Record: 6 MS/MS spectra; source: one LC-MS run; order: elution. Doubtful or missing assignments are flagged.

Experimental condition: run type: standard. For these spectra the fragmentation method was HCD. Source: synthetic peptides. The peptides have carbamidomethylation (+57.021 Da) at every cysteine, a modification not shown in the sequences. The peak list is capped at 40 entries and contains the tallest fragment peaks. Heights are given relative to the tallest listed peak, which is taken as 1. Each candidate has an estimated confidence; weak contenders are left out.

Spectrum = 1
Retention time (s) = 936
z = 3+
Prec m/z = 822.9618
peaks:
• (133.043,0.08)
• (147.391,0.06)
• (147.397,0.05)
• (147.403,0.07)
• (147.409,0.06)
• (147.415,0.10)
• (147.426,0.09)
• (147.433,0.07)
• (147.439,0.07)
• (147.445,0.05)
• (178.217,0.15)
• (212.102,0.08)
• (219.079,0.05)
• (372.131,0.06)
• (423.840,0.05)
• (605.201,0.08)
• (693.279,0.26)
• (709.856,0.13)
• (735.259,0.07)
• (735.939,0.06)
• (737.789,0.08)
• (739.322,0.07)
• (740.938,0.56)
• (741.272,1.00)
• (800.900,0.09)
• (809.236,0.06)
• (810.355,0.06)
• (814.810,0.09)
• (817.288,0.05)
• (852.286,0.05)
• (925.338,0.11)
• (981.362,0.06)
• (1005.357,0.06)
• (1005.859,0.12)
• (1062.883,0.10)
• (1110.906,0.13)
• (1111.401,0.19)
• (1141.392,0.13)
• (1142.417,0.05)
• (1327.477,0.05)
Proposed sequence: MDPNCSCEAGGSCACAGSCKCK
Posterior probability: 60%
Assignments:
133.04 imm(C(cam))
219.08 a2
739.32 y6
740.94 y20+++
741.27 y20+++ isotope
810.36 y7
817.29 precursor-NH3+++
925.34 y17++
1005.36 y18++
1005.86 y18++ isotope
1110.91 y20++
1111.40 y20++ isotope

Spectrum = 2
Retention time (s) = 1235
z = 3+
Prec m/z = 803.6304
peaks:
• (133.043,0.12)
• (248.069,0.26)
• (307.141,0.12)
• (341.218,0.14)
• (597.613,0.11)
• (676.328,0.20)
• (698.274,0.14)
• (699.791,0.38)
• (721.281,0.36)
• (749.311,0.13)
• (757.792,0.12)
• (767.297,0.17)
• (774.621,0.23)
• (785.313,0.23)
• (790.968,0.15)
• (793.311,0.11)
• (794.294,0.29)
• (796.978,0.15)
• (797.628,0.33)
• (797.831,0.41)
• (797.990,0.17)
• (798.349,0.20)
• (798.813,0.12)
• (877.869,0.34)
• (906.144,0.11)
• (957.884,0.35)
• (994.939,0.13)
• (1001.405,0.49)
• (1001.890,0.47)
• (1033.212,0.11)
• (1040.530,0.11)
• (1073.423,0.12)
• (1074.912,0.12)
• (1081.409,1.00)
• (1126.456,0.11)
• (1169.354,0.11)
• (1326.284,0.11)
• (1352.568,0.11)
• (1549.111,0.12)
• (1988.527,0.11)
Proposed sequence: SCCSCCPVGCAKCAQGCVCK
Posterior probability: 90%
Assignments:
133.04 imm(C(cam))
248.07 b2
307.14 y2
699.79 y12++
721.28 y18+++
749.31 y13++
774.62 y19+++
797.63 precursor-H2O+++
877.87 y15++
957.88 y16++
1001.41 y17++
1081.41 y18++

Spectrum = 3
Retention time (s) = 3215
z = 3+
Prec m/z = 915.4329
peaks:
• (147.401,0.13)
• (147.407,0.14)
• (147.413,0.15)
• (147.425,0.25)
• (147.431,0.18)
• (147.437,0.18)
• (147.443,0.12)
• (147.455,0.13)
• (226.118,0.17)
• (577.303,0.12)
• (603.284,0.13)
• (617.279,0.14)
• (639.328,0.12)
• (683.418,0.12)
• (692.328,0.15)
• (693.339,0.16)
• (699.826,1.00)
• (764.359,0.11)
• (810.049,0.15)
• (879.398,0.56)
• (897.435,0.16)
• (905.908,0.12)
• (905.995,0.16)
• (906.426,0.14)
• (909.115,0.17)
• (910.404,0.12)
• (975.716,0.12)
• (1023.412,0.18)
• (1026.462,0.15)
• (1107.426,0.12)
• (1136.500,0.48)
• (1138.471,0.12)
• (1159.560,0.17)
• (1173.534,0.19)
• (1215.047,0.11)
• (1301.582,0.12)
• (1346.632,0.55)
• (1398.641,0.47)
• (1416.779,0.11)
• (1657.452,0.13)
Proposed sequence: TNSSHYGEFLPIPQFFPCNYTPK
Posterior probability: 90%
Assignments:
226.12 internal PQ
617.28 b11++
699.83 y11++
879.40 y7
1023.41 b9
1026.46 y8
1136.50 b10
1173.53 y9
1301.58 y10
1346.63 b12
1398.64 y11

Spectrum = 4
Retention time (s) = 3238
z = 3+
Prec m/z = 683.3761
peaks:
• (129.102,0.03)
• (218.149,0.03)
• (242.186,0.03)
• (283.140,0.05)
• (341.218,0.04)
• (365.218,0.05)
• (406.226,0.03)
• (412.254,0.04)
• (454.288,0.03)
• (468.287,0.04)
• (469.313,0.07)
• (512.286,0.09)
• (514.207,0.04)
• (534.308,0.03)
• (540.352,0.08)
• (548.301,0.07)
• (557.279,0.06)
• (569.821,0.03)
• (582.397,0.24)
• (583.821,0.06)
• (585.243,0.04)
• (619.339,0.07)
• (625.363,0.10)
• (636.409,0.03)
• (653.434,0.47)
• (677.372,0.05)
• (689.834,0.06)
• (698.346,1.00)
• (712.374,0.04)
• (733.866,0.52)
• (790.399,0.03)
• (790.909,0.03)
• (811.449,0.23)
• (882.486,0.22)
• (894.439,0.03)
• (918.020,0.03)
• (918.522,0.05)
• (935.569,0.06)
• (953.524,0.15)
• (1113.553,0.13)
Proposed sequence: LKNLLAPGQCAAWIFFAK
Posterior probability: 99%
Assignments:
129.10 y1-H2O
218.15 y2
242.19 b2
283.14 internal PGQ
341.22 internal NLL
365.22 y3
406.23 y6++
412.25 internal NLLA
468.29 b9++
469.31 b4
512.29 y4
514.21 internal PGQCA
548.30 b10++
557.28 y9++
582.40 b5
583.82 b11++
585.24 internal PGQCAA
619.34 b12++
636.41 b6-NH3
653.43 b6
677.37 precursor-H2O+++
689.83 y12-NH3++
698.35 y12++
712.37 b13++
733.87 y13++
811.45 y6
882.49 y7
935.57 b9
953.52 y8
1113.55 y9

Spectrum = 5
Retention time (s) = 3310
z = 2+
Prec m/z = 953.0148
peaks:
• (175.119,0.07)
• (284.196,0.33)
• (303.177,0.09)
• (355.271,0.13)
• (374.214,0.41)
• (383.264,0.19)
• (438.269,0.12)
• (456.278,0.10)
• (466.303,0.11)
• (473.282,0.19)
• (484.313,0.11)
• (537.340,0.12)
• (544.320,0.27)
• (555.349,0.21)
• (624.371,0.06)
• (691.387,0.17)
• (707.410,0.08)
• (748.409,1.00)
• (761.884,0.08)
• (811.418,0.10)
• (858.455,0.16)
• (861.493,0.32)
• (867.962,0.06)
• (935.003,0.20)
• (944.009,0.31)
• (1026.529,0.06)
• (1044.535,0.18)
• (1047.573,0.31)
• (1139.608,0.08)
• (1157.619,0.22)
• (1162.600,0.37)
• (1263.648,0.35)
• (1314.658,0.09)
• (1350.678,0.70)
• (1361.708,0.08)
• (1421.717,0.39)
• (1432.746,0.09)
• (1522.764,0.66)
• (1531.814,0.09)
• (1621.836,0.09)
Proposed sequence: VALVTASTDWIGFAVAQR
Posterior probability: 99%
Assignments:
175.12 y1
284.20 b3
303.18 y2
355.27 a4
374.21 y3
383.26 b4
466.30 b5-H2O
473.28 y4
484.31 b5
537.34 b6-H2O
544.32 y5
555.35 b6
624.37 b7-H2O
691.39 y6
748.41 y7
761.88 y14++
811.42 y15++
858.46 b9
861.49 y8
867.96 y16++
944.01 precursor-H2O++
1026.53 b10-H2O
1044.54 b10
1047.57 y9
1139.61 b11-H2O
1157.62 b11
1162.60 y10
1263.65 y11
1350.68 y12
1361.71 b13
1421.72 y13
1432.75 b14
1522.76 y14
1531.81 b15
1621.84 y15

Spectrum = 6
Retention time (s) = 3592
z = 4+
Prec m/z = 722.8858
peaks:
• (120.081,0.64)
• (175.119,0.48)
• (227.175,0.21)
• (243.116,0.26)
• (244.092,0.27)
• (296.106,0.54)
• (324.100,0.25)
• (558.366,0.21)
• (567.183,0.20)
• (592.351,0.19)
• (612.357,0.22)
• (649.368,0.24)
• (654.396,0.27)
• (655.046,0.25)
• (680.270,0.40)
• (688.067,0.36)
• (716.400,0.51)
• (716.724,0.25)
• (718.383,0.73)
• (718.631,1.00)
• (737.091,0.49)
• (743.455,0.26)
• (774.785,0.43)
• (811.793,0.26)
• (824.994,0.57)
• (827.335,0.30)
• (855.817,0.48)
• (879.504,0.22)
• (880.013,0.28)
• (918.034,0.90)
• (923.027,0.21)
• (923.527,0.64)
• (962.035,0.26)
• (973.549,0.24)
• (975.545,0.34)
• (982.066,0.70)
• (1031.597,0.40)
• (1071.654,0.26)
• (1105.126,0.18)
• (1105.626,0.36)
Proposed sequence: CYDQLFVQWDLLHVPCLKILLSK
Posterior probability: 90%
Assignments:
120.08 imm(F)
227.18 internal LL
244.09 internal DQ
296.11 a2
324.10 b2
567.18 b4
612.36 y15+++
654.40 y11++
655.05 y16+++
680.27 b5
688.07 y17+++
718.38 precursor-H2O++++
718.63 precursor-NH3++++
737.09 y18+++
774.79 y19+++
824.99 y14++
827.34 b6
855.82 y21+++
918.03 y15++
973.55 y16-NH3++
982.07 y16++
1031.60 y17++
1071.65 y9
1105.13 y18++
1105.63 y18++ isotope